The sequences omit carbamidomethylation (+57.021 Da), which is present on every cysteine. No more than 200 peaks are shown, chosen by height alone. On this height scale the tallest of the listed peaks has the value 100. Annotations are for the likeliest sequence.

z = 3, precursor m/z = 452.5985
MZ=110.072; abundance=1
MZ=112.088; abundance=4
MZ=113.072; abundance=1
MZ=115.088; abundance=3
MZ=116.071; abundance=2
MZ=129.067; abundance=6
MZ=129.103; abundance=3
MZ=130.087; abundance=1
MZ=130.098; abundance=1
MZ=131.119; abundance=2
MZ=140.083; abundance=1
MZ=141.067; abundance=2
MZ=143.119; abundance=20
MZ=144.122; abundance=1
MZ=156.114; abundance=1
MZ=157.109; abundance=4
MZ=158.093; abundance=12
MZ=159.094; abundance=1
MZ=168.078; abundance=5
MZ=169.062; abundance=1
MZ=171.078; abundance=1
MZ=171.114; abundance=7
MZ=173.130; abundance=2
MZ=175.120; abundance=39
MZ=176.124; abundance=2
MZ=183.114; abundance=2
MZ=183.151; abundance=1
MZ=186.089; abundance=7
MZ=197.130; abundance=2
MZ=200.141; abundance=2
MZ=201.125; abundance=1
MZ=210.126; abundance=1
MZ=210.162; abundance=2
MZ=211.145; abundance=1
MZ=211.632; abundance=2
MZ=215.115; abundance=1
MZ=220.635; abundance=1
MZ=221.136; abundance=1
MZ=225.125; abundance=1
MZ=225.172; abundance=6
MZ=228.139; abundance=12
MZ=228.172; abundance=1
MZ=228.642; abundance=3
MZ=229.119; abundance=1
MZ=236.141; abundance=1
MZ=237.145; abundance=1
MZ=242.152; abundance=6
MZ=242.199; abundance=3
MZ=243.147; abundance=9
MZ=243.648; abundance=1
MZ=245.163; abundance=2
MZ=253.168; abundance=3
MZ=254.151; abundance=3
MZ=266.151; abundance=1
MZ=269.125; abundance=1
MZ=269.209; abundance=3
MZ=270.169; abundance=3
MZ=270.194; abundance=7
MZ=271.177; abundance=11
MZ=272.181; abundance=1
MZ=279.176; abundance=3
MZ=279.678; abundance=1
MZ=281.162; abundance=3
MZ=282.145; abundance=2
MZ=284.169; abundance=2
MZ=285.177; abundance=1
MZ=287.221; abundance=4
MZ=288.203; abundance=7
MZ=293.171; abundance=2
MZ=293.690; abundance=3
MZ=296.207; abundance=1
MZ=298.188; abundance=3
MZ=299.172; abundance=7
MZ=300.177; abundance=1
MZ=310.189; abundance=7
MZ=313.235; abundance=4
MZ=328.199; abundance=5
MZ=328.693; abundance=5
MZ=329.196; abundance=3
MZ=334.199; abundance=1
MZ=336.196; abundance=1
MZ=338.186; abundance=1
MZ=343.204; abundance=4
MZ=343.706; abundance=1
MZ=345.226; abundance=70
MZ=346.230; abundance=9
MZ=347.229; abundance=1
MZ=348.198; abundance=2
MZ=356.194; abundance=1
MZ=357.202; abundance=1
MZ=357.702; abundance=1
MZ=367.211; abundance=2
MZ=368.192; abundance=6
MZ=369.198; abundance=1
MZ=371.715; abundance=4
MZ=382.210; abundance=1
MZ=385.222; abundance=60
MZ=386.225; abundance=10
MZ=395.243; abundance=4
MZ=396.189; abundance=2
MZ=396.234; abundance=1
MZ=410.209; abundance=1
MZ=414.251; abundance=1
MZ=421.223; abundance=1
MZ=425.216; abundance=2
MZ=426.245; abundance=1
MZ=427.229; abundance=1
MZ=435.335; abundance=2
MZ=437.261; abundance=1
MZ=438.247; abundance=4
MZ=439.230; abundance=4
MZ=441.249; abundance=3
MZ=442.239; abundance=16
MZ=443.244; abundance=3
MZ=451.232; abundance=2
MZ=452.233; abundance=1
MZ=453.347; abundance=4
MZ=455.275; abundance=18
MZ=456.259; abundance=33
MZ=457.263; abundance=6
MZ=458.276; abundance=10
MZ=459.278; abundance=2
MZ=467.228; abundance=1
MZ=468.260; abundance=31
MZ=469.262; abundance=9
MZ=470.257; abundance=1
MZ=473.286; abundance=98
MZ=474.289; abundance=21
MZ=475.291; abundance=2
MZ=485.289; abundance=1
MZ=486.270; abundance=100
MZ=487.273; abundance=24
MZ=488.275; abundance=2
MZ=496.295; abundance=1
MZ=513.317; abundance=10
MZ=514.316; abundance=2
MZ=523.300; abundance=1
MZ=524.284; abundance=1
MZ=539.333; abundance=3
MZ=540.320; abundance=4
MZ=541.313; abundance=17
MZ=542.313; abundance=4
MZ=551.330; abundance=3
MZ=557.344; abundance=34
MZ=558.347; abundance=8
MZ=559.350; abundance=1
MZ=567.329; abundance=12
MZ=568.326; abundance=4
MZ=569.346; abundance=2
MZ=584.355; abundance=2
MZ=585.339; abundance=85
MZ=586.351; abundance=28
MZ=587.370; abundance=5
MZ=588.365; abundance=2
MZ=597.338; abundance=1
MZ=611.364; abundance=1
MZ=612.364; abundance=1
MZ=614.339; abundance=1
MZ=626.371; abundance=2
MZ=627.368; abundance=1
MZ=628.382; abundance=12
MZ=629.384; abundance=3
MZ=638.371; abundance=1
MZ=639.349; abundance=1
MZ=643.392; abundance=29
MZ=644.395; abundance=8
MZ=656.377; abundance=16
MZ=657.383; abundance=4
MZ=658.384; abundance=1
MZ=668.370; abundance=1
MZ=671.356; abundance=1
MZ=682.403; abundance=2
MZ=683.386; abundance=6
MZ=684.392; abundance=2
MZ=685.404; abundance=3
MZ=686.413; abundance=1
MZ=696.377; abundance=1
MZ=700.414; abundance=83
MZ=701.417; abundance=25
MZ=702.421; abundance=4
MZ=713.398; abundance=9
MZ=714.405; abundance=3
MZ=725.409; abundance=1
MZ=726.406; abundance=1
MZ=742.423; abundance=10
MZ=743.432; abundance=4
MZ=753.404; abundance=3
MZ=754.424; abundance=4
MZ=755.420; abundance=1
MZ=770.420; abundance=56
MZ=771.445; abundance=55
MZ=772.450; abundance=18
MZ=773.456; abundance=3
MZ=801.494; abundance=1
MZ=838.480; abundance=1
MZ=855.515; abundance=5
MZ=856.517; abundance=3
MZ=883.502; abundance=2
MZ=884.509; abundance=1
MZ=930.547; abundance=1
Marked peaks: 112.088 R-NH3 immonium, 129.067 AG internal, 143.119 VA-CO internal, 144.122 VA-CO internal+i, 157.109 y1-H2O, 158.093 y1-NH3, 171.114 VA internal, 173.130 TV-CO internal, 175.120 y1, 176.124 y1+i, 183.114 TV-H2O internal, 186.089 QG internal, 201.125 TV internal, 229.119 LD internal, 237.145 y4²⁺, 242.152 LQ internal, 242.199 a2, 253.168 b2-NH3, 270.194 b2, 271.177 y2-NH3, 272.181 y2-NH3+i, 284.169 b5-H2O²⁺, 285.177 y5-NH3²⁺, 288.203 y2, 293.171 b5²⁺, 293.690 y5²⁺, 299.172 GLQ internal, 300.177 GLQ internal+i, 328.199 y3-NH3, 328.693 b6²⁺, 329.196 b6²⁺+i, 345.226 y3, 346.230 y3+i, 348.198 b7-H2O²⁺, 356.194 GGLQ internal, 357.202 b7²⁺, 357.702 b7²⁺+i, 367.211 b3-H2O, 368.192 b3-NH3, 369.198 b3-NH3+i, 385.222 b3, 386.225 b3+i, 455.275 y4-H2O, 456.259 y4-NH3, 457.263 y4-NH3+i, 458.276 a4, 459.278 a4+i, 468.260 b4-H2O, 469.262 b4-H2O+i, 473.286 y4, 474.289 y4+i, 475.291 y4+2i, 486.270 b4, 487.273 b4+i, 488.275 b4+2i, 557.344 a5, 558.347 a5+i, 559.350 a5+2i, 567.329 b5-H2O, 569.346 y5-NH3, 585.339 b5, 626.371 y6-NH3, 627.368 y6-NH3+i, 628.382 a6, 629.384 a6+i, 638.371 b6-H2O, 639.349 b6-NH3, 643.392 y6, 644.395 y6+i, 656.377 b6, 657.383 b6+i, 658.384 b6+2i, 683.386 y7-NH3, 684.392 y7-NH3+i, 685.404 a7, 686.413 a7+i, 696.377 b7-NH3, 700.414 y7, 701.417 y7+i, 702.421 y7+2i, 713.398 b7, 714.405 b7+i, 742.423 a8, 743.432 a8+i, 754.424 y8-NH3, 770.420 b8, 771.445 y8, 772.450 y8+i, 773.456 y8+2i, 855.515 a9, 856.517 a9+i, 883.502 b9, 884.509 b9+i
Candidates: {"RLDTVAGGLQGLR": "confident, 99%"}
Calculated monoisotopic mass: 1354.7681 Da
Precursor mass error: +4.1 ppm
Matched intensity: 82%
From protein: EMILIN-1 (EMILIN1, Q9Y6C2)
Position in protein: 736-748
Measured neutral mass: 1354.774 Da

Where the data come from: The sample originates from Homo sapiens. Fragmentation technique: HCD.